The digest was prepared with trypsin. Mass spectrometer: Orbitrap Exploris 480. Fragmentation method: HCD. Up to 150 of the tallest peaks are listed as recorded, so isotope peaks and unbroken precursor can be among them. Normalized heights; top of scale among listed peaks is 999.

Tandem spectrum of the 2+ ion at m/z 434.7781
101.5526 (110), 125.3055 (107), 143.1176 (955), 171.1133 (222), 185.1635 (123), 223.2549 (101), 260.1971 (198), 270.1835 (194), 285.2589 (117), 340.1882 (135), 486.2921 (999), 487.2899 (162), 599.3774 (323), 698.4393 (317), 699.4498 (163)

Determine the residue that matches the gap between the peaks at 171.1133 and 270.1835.
Measured gap 99.0702 versus residue mass 99.0684: a match to valine (V).

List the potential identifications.
GLVIPELK (high, 98%)

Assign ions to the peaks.
143.1176: a2 | 171.1133: b2 | 260.1971: y2 | 270.1835: b3 | 340.1882: internal IPE | 486.2921: y4 | 599.3774: y5 | 698.4393: y6

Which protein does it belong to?
Glyceraldehyde-3-phosphate dehydrogenase (gap, A0A4P9CD46), residues 220 to 227.